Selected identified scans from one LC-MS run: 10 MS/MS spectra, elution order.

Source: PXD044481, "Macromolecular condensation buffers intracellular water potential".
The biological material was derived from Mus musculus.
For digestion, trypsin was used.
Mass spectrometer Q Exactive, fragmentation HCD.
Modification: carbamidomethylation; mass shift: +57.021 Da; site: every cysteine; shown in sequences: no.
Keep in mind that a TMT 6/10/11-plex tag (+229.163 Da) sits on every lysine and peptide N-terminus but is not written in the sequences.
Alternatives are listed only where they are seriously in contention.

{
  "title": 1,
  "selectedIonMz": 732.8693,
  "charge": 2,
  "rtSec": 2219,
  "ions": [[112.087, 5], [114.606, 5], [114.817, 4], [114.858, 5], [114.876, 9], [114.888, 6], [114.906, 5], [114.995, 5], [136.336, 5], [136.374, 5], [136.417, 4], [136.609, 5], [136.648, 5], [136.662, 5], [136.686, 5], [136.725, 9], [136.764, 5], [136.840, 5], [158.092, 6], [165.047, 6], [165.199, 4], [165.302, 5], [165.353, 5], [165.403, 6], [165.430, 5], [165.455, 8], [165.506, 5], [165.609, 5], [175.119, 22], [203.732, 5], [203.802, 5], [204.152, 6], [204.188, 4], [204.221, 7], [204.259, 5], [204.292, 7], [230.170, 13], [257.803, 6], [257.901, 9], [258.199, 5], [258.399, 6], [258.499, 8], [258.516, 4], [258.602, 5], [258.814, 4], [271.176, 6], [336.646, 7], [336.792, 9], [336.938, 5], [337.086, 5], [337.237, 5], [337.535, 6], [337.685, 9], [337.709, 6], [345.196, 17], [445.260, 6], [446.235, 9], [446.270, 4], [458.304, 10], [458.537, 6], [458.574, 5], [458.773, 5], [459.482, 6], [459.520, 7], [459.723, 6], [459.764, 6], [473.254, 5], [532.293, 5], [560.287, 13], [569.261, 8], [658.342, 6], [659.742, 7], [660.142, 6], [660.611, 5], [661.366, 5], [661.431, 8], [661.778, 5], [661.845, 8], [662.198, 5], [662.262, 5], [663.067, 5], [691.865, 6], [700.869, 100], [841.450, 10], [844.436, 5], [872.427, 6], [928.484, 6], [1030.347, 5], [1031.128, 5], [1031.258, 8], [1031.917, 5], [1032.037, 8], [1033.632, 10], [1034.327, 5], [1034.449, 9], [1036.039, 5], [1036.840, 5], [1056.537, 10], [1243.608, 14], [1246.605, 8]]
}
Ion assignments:
- 175.119: y1 +R
- 446.270: y4 +ASL
- 345.196: b1 +D
- 473.254: b2 +Q
- 560.287: b3 +S
- 872.427: b6 +PSQ
- 158.092: y1-NH3
- 271.176: y2-NH3
- 841.450: y8-CH4SO
- 928.484: y9-CH4SO
- 1056.537: y10-CH4SO
- 445.260: a2
- 532.293: a3
- 844.436: a6
- 700.869: precursor-CH4SO^2
- 112.087: imm(R-NH3)
- 230.170: cleaved tag
Peptide call: DQSPSQM(ox)ASLR, 0.90
Modifications: oxidation on M7 | Mass error: -0.1 ppm

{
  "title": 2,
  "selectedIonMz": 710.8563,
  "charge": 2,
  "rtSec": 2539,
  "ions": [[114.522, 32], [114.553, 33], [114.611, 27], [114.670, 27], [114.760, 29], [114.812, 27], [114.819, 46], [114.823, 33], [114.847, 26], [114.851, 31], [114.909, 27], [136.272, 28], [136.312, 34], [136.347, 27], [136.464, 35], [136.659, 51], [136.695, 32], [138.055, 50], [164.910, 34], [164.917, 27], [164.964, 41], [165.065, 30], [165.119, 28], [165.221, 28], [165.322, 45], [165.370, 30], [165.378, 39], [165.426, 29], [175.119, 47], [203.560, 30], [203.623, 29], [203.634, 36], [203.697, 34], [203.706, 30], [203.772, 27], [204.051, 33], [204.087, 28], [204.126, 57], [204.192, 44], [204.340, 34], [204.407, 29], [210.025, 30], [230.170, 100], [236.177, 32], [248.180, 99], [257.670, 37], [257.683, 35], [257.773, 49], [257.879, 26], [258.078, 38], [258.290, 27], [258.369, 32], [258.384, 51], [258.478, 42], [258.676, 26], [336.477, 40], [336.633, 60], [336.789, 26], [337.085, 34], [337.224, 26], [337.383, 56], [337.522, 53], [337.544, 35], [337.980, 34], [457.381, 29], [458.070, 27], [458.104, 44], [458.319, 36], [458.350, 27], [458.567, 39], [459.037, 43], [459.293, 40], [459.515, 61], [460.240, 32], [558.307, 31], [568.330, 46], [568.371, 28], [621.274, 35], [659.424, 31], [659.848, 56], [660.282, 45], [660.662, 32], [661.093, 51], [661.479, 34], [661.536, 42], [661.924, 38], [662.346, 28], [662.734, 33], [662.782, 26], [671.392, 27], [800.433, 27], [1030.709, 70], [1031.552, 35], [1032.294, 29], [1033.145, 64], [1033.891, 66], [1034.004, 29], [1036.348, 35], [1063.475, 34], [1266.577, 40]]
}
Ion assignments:
- 175.119: y1 +R
- 621.274: y5
- 1063.475: y9
- 558.307: b3 +QAE
- 671.392: b4 +L
- 800.433: b5 +E
- 230.170: cleaved tag
Peptide call: QAELESAQCR, 0.90
Modifications: only the fixed ones | Mass error: +0.1 ppm

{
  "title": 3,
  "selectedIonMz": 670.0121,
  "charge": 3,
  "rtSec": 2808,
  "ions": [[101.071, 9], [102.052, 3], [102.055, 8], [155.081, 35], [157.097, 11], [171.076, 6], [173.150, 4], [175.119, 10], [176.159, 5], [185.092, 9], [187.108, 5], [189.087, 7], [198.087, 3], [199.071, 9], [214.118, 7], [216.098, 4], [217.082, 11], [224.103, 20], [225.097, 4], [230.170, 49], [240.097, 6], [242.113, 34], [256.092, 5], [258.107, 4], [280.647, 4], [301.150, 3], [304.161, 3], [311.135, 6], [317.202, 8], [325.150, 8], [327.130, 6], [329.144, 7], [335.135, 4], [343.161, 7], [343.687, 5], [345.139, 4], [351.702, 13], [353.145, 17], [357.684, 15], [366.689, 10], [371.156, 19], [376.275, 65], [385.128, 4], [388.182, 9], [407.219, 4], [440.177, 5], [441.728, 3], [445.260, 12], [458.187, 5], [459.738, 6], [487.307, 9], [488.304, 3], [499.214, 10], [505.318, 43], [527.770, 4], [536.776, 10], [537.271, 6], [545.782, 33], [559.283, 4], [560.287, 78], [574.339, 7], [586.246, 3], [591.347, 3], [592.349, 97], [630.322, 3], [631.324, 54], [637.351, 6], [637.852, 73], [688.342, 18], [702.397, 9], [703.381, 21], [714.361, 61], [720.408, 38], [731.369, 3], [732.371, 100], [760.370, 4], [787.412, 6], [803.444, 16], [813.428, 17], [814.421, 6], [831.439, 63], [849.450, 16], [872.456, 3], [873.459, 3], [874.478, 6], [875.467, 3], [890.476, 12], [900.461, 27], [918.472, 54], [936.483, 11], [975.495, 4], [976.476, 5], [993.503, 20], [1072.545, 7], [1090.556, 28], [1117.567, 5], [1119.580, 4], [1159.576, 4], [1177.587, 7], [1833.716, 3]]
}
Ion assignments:
- 376.275: y1 +K
- 505.318: y2 +E
- 592.349: y3 +S
- 720.408: y4 +Q
- 849.450: y5 +E
- 936.483: y6 +S
- 993.503: y7 +G
- 1090.556: y8 +P
- 545.782: y8^2
- 1177.587: y9 +S
- 317.202: b1 +S
- 445.260: b2 +Q
- 560.287: b3 +D
- 631.324: b4 +A
- 732.371: b5 +T
- 831.439: b6 +V
- 918.472: b7 +S
- 1072.545: b9 +PG
- 1159.576: b10 +S
- 487.307: y2-H2O
- 574.339: y3-H2O
- 702.397: y4-H2O
- 703.381: y4-NH3
- 351.702: y4-H2O^2
- 459.738: y6-H2O^2
- 975.495: y7-H2O
- 976.476: y7-NH3
- 536.776: y8-H2O^2
- 537.271: y8-NH3^2
- 630.322: y10-NH3^2
- 714.361: b5-H2O
- 813.428: b6-H2O
- 814.421: b6-NH3
- 900.461: b7-H2O
- 803.444: a6
- 890.476: a7
- 155.081: int PG
- 157.097: int SP-CO
- 185.092: int SP
- 187.108: int VS
- 189.087: int SE-CO
- 198.087: int QS-H2O
- 199.071: int SE-H2O
- 216.098: int QS
- 217.082: int SE
- 224.103: int SPG-H2O
- 240.097: int EQ-H2O
- 242.113: int SPG
- 258.107: int EQ
- 327.130: int SEQ-H2O
- 329.144: int SPGS
- 345.139: int SEQ
- 371.156: int PGSE
- 499.214: int PGSEQ
- 586.246: int PGSEQS
- 101.071: imm(Q)
- 102.055: imm(E)
- 230.170: cleaved tag
Peptide call: SQDATVSPGSEQSEK, 0.99
Modifications: only the fixed ones | Mass error: -0.9 ppm

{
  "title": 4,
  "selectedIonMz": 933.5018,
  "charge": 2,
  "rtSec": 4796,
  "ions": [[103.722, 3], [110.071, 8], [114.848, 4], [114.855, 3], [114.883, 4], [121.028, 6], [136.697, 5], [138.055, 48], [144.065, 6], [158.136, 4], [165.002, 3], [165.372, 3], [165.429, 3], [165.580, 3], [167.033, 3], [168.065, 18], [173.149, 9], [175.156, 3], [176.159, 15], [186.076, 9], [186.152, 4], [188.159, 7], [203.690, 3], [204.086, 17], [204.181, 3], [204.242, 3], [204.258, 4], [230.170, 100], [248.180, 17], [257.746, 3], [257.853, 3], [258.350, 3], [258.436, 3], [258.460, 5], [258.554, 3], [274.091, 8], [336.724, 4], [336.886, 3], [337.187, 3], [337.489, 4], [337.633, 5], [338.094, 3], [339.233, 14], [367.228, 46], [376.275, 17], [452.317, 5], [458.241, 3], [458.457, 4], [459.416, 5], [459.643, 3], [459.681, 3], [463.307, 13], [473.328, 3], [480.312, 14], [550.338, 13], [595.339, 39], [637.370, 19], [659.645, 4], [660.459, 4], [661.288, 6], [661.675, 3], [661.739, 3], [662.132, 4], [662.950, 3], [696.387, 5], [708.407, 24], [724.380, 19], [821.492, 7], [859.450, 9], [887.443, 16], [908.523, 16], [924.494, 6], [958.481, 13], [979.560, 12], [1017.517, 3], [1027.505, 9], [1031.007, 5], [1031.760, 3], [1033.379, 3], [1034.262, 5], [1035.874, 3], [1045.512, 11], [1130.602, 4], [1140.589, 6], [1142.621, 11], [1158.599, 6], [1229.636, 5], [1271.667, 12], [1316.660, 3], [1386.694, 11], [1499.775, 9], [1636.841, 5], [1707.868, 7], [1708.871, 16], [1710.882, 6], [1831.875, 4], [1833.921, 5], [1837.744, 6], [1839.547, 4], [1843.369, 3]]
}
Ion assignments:
- 376.275: y1 +K
- 463.307: y2 +S
- 550.338: y3 +S
- 637.370: y4 +S
- 708.407: y5 +A
- 821.492: y6 +I
- 908.523: y7 +S
- 979.560: y8 +A
- 1142.621: y9 +Y
- 1271.667: y10 +E
- 1386.694: y11 +D
- 1499.775: y12 +L
- 367.228: b1 +H
- 480.312: b2 +L
- 595.339: b3 +D
- 724.380: b4 +E
- 887.443: b5 +Y
- 958.481: b6 +A
- 1045.512: b7 +S
- 1158.599: b8 +I
- 1229.636: b9 +A
- 1316.660: b10 +S
- 1027.505: b7-H2O
- 1140.589: b8-H2O
- 339.233: a1
- 452.317: a2
- 696.387: a4
- 859.450: a5
- 1017.517: a7
- 1130.602: a8
- 924.494: precursor-H2O^2
- 110.071: imm(H)
- 230.170: cleaved tag
Peptide call: HLDEYASIASSSK, 0.99
Modifications: only the fixed ones | Mass error: -2.5 ppm

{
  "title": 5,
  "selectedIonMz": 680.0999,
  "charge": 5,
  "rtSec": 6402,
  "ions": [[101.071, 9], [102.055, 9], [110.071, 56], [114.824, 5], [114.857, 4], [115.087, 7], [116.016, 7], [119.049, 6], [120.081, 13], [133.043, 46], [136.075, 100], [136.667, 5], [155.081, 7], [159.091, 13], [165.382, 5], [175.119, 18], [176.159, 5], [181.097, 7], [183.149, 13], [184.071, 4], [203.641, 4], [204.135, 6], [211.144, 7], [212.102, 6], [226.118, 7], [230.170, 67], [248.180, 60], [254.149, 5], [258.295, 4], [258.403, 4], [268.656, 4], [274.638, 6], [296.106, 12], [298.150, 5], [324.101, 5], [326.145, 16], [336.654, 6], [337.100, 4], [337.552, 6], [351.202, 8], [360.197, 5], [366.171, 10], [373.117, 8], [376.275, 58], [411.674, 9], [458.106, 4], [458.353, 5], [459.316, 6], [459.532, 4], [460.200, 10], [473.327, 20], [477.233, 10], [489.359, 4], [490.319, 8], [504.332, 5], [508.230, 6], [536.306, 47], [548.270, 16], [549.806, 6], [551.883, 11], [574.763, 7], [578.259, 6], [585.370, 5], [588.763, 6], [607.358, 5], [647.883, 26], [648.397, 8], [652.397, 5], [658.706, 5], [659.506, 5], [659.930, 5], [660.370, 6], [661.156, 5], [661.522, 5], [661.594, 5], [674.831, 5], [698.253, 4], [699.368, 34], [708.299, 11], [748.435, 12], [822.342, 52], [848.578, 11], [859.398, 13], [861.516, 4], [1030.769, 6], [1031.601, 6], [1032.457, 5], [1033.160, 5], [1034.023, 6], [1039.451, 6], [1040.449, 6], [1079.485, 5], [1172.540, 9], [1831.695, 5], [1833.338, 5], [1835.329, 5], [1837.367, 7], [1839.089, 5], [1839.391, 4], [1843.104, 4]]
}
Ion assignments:
- 376.275: y1 +K
- 536.306: y2 +C
- 268.656: y2^2
- 699.368: y3 +Y
- 859.398: y4 +C
- 1079.485: y6 +GY
- 477.233: b2 +SC
- 548.270: b3 +A
- 708.299: b4 +C
- 822.342: b5 +N
- 1172.540: b9-H2O
- 212.102: int PGG
- 326.145: int PGGN
- 373.117: int PCD
- 102.055: imm(E)
- 133.043: imm(C(cam))
- 136.075: imm(Y)
- 230.170: cleaved tag
Peptide call: SCACNPLGTIPGGNPCDSETGYCYCK, 0.90
Modifications: only the fixed ones | Mass error: -3.6 ppm

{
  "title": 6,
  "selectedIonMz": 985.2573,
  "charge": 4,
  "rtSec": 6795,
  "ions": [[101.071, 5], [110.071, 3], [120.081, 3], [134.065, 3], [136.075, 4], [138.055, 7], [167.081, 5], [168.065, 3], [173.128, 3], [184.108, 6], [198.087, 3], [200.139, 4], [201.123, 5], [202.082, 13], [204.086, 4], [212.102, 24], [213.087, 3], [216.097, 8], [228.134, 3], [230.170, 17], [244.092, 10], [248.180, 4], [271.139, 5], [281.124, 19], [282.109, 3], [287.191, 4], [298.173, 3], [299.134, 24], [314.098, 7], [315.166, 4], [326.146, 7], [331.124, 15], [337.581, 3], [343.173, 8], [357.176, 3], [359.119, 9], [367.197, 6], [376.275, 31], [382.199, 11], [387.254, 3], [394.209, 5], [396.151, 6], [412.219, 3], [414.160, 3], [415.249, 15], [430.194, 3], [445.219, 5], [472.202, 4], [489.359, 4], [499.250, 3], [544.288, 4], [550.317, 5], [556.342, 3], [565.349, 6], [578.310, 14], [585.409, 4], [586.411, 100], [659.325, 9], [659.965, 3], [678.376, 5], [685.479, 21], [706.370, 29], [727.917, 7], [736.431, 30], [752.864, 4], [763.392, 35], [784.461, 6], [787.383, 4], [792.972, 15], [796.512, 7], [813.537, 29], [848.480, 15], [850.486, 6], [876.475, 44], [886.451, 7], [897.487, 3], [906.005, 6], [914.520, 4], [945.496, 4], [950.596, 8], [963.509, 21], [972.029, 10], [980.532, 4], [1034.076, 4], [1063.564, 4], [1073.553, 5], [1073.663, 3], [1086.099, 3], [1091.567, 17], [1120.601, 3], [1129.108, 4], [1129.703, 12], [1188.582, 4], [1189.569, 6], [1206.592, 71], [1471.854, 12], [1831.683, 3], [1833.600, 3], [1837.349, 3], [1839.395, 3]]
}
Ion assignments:
- 376.275: y1 +K
- 489.359: y2 +I
- 586.411: y3 +P
- 685.479: y4 +V
- 813.537: y5 +Q
- 950.596: y6 +H
- 550.317: y12^3
- 287.191: b1 +G
- 415.249: b2 +Q
- 578.310: b3 +Y
- 706.370: b4 +Q
- 763.392: b5 +G
- 876.475: b6 +L
- 963.509: b7 +S
- 1091.567: b8 +Q
- 1206.592: b9 +D
- 796.512: y5-NH3
- 1471.854: y11-CH4SO
- 945.496: b7-H2O
- 1073.553: b8-H2O
- 1188.582: b9-H2O
- 1189.569: b9-NH3
- 387.254: a2
- 678.376: a4
- 848.480: a6
- 1063.564: a8
- 173.128: int LS-CO
- 184.108: int PN-CO
- 198.087: int SQ-H2O
- 200.139: int NL-CO
- 201.123: int LS
- 202.082: int NS
- 212.102: int PN
- 213.087: int DP
- 216.097: int SQ
- 228.134: int NL
- 244.092: int QD
- 281.124: int PNS-H2O
- 299.134: int PNS
- 315.166: int NSL
- 326.146: int PNN
- 331.124: int SQD
- 357.176: int LDQ
- 359.119: int DQD
- 412.219: int PNSL
- 414.160: int DPNS
- 430.194: int SNLD
- 472.202: int LDQD
- 499.250: int PNSLS
- 101.071: imm(Q)
- 110.071: imm(H)
- 136.075: imm(Y)
- 230.170: cleaved tag
Peptide call: GQYQGLSQDPNSLSNLDQDLPNNM(ox)IHQVPIK, 0.99
Modifications: oxidation on M24 | Mass error: -1.1 ppm

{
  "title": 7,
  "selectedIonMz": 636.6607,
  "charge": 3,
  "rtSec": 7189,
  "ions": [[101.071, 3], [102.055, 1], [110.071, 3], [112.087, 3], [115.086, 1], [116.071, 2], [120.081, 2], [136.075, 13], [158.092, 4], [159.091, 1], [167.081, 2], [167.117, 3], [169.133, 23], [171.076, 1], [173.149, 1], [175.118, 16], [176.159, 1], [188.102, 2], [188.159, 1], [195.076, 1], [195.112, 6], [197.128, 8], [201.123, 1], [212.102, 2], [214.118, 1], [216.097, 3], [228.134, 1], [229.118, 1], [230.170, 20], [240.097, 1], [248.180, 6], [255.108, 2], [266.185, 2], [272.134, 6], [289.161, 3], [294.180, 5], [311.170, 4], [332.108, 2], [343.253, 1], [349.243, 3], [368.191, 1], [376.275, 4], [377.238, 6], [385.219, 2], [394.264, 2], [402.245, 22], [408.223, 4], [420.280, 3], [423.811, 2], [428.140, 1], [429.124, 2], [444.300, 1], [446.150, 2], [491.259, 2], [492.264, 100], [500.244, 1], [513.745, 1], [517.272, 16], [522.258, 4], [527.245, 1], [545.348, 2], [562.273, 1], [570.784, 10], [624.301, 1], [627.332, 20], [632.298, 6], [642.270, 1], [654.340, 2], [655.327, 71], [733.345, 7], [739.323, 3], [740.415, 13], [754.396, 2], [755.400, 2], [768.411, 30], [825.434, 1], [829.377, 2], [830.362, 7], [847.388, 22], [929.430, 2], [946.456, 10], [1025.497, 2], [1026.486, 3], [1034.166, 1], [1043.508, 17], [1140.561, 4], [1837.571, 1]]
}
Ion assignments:
- 175.118: y1 +R
- 289.161: y2 +N
- 402.245: y3 +L
- 517.272: y4 +D
- 632.298: y5 +D
- 733.345: y6 +T
- 847.388: y7 +N
- 946.456: y8 +V
- 1043.508: y9 +P
- 522.258: y9^2
- 1140.561: y10 +P
- 570.784: y10^2
- 627.332: y11^2 +I
- 377.238: b1 +F
- 492.264: b2 +D
- 655.327: b3 +Y
- 768.411: b4 +I
- 158.092: y1-NH3
- 272.134: y2-NH3
- 385.219: y3-NH3
- 500.244: y4-NH3
- 829.377: y7-H2O
- 830.362: y7-NH3
- 929.430: y8-NH3
- 1025.497: y9-H2O
- 1026.486: y9-NH3
- 513.745: y9-NH3^2
- 562.273: y10-NH3^2
- 349.243: a1
- 740.415: a4
- 167.117: int PP-CO
- 169.133: int PV-CO
- 188.102: int NT-CO
- 195.112: int PP
- 197.128: int PV
- 201.123: int DL-CO
- 214.118: int VN
- 216.097: int NT
- 228.134: int LN
- 229.118: int DL
- 294.180: int PPV
- 311.170: int PVN
- 332.108: int TDD
- 408.223: int PPVN
- 446.150: int NTDD
- 527.245: int PVNTD
- 624.301: int PPVNTD
- 642.270: int PVNTDD
- 112.087: imm(R-NH3)
- 120.081: imm(F)
- 136.075: imm(Y)
- 230.170: cleaved tag
Peptide call: FDYIPPVNTDDLNR, 0.99
Modifications: only the fixed ones | Mass error: -1.3 ppm

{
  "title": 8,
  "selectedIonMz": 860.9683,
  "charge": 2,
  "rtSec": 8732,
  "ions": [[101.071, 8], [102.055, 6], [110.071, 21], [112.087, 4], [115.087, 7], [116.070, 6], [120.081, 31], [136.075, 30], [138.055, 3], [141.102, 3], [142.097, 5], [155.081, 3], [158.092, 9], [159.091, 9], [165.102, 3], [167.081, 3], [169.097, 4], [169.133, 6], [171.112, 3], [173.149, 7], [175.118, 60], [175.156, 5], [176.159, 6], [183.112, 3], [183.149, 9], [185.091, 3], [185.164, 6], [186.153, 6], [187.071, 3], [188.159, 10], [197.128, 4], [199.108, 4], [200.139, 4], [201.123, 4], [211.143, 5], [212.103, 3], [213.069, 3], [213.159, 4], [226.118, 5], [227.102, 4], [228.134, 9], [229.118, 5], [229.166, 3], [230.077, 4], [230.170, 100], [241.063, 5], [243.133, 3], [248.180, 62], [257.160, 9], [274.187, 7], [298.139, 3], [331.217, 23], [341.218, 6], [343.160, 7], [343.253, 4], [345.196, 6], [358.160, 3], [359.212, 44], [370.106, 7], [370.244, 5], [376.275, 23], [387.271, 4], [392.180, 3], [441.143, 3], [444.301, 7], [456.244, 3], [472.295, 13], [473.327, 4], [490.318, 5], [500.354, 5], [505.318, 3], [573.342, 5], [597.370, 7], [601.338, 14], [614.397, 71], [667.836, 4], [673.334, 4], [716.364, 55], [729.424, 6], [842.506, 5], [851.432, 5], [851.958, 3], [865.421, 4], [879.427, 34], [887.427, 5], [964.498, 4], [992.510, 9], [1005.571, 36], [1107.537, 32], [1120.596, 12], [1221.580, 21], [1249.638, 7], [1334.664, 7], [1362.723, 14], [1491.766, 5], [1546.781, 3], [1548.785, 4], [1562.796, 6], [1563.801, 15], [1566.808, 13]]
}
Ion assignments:
- 175.118: y1 +R
- 274.187: y2 +V
- 387.271: y3 +L
- 500.354: y4 +L
- 614.397: y5 +N
- 729.424: y6 +D
- 842.506: y7 +I
- 1005.571: y8 +Y
- 1120.596: y9 +D
- 1249.638: y10 +E
- 1362.723: y11 +L
- 359.212: b1 +E
- 472.295: b2 +L
- 601.338: b3 +E
- 716.364: b4 +D
- 879.427: b5 +Y
- 992.510: b6 +I
- 1107.537: b7 +D
- 1221.580: b8 +N
- 1334.664: b9 +L
- 158.092: y1-NH3
- 257.160: y2-NH3
- 370.244: y3-NH3
- 597.370: y5-NH3
- 331.217: a1
- 444.301: a2
- 573.342: a3
- 851.432: a5
- 851.958: precursor-H2O^2
- 185.164: int LV-CO
- 200.139: int NL-CO
- 201.123: int ID-CO
- 213.159: int LV
- 228.134: int NL
- 229.118: int ID
- 230.077: int DN
- 243.133: int LE
- 341.218: int NLL
- 343.160: int IDN
- 358.160: int LED
- 392.180: int DYI
- 456.244: int IDNL
- 102.055: imm(E)
- 112.087: imm(R-NH3)
- 136.075: imm(Y)
- 230.170: cleaved tag
Peptide call: ELEDYIDNLLVR, 0.99
Modifications: only the fixed ones | Mass error: -1.5 ppm

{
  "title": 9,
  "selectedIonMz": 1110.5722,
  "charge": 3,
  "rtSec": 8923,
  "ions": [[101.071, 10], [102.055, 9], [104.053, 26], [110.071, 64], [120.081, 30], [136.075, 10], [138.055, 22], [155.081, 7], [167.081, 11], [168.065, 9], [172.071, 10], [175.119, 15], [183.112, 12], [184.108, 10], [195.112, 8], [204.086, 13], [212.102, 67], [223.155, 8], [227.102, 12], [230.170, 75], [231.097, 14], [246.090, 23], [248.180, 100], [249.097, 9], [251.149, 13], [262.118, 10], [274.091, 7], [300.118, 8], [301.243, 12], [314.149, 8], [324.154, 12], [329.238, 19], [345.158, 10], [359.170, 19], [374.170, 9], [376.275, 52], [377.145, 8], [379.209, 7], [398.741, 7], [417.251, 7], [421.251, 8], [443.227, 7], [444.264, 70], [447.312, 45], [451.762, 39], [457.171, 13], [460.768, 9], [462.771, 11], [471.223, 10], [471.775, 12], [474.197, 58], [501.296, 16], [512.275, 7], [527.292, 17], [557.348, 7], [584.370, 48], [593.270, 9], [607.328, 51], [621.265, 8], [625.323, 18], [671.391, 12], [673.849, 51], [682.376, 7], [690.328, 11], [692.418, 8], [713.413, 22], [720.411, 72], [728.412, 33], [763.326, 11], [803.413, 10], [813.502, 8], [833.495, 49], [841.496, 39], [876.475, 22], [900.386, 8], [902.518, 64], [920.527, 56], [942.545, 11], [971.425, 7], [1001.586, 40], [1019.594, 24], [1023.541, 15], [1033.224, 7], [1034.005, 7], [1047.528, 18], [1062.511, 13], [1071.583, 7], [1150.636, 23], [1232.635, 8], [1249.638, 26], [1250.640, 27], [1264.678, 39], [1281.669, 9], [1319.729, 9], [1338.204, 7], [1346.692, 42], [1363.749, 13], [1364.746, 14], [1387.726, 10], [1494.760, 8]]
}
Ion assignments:
- 376.275: y1 +K
- 447.312: y2 +A
- 584.370: y3 +H
- 713.413: y4 +E
- 876.475: y5 +Y
- 1023.541: y6 +F
- 512.275: y6^2
- 1249.638: y8 +PE
- 625.323: y8^2
- 1346.692: y9 +P
- 673.849: y9^2
- 329.238: b1 +V
- 444.264: b2 +D
- 607.328: b3 +Y
- 720.411: b4 +I
- 833.495: b5 +L
- 920.527: b6 +S
- 1019.594: b7 +V
- 1150.636: b8 +M
- 1264.678: b9 +N
- 1363.749: b10 +V
- 902.518: b6-H2O
- 1001.586: b7-H2O
- 301.243: a1
- 692.418: a4
- 184.108: int PN-CO
- 195.112: int PP
- 212.102: int PN
- 227.102: int PE
- 246.090: int MN
- 262.118: int NF
- 324.154: int PPE
- 345.158: int VMN
- 359.170: int PNF
- 374.170: int PEF
- 377.145: int NFD
- 471.223: int FPPE
- 474.197: int PNFD
- 621.265: int PNFDF
- 763.326: int PPEFYE
- 102.055: imm(E)
- 104.053: imm(M)
- 110.071: imm(H)
- 120.081: imm(F)
- 136.075: imm(Y)
- 230.170: cleaved tag
- 1250.640: y8+i
- 1364.746: b10+i
Peptide call: VDYILSVMNVPNFDFPPEFYEHAK, 0.99
Modifications: only the fixed ones | Mass error: +1.9 ppm

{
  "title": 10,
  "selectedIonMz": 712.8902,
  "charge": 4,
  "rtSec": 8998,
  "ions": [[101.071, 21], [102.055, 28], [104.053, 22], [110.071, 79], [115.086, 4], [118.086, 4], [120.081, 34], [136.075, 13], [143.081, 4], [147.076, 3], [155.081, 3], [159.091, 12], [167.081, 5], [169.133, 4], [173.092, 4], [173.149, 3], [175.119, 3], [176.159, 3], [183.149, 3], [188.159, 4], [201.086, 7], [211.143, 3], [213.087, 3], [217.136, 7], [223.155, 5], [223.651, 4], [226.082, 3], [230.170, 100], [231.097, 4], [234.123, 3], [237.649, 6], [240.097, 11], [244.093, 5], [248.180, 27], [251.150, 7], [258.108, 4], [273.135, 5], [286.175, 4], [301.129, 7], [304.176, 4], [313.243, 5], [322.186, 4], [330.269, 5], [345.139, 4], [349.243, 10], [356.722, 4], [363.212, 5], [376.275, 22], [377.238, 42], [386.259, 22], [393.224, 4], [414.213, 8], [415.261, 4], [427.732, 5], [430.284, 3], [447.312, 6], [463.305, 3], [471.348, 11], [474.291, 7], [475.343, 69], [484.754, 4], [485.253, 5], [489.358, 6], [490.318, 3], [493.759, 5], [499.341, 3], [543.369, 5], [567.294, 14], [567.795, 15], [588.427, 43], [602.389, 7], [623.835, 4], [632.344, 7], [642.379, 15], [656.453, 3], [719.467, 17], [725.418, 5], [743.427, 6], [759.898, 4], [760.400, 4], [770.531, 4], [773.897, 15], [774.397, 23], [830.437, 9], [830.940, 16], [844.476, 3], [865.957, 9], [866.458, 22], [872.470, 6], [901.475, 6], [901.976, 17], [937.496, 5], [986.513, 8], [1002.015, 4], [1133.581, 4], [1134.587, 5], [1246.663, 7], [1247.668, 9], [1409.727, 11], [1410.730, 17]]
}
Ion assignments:
- 118.086: y1 +V
- 475.343: y2 +K
- 588.427: y3 +L
- 719.467: y4 +M
- 377.238: b1 +F
- 474.291: b2 +P
- 642.379: b4 +PA
- 743.427: b5 +T
- 872.470: b6 +E
- 986.513: b7 +N
- 1133.581: b8 +F
- 1246.663: b9 +L
- 1409.727: b10 +Y
- 773.897: b11^2 +H
- 830.437: b12^2 +L
- 865.957: b13^2 +A
- 901.475: b14^2 +A
- 725.418: b5-H2O
- 349.243: a1
- 844.476: a6
- 115.086: int AA-CO
- 143.081: int AA
- 155.081: int AT-H2O
- 173.092: int AT
- 201.086: int AE
- 213.087: int TE-H2O
- 223.155: int HL-CO
- 226.082: int EN-H2O
- 231.097: int TE
- 240.097: int EQ-H2O
- 244.093: int EN
- 251.150: int HL
- 258.108: int EQ
- 273.135: int YH-CO
- 301.129: int YH
- 322.186: int HLA
- 345.139: int TEN
- 393.224: int HLAA
- 414.213: int LYH
- 471.348: int LK
- 485.253: int YHLA
- 602.389: int MLK
- 101.071: imm(Q)
- 102.055: imm(E)
- 104.053: imm(M)
- 110.071: imm(H)
- 120.081: imm(F)
- 136.075: imm(Y)
- 230.170: cleaved tag
- 774.397: b11^2+i
- 830.940: b12^2+i
- 1134.587: b8+i
- 1247.668: b9+i
- 1410.730: b10+i
Peptide call: FPPATENFLYHLAAAEQMLKV, 0.99
Modifications: only the fixed ones | Mass error: -2.9 ppm